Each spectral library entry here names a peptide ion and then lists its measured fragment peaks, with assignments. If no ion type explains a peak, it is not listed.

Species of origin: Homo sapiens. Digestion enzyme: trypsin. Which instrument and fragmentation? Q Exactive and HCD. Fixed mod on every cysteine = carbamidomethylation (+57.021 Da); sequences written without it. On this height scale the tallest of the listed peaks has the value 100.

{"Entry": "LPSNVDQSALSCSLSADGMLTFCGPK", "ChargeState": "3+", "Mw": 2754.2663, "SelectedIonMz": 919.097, "mzs": [133.043, 173.129, 201.124, 244.093, 244.166, 248.070, 299.135, 301.187, 398.204, 461.218, 511.288, 608.287, 626.313, 641.289, 709.335, 754.373, 822.419, 841.408, 894.430, 895.424, 912.443, 953.461, 1008.506, 1010.483, 1025.527, 1094.550, 1125.508, 1196.547, 1265.565, 1283.578, 1341.612, 1396.656], "intensities": [14, 15, 18, 17, 20, 16, 13, 56, 23, 72, 21, 67, 24, 13, 96, 16, 73, 17, 19, 24, 100, 27, 13, 82, 52, 20, 83, 54, 16, 80, 23, 14], "annotation": ["Imm-C(cam)", "int LS-CO", "int LS", "int DQ", "y2", "int SC", "int PSN", "y3", "int PSNV", "y4", "b5", "y5", "b6", "int PSNVDQ", "y6", "b7", "y7", "b8", "b9-H2O", "b9-NH3", "b9", "y8", "b10-NH3", "y9", "b10", "b11-H2O", "y10", "y11", "y12-H2O", "y12", "b13-H2O", "y13"]}
Posterior probability: 0.98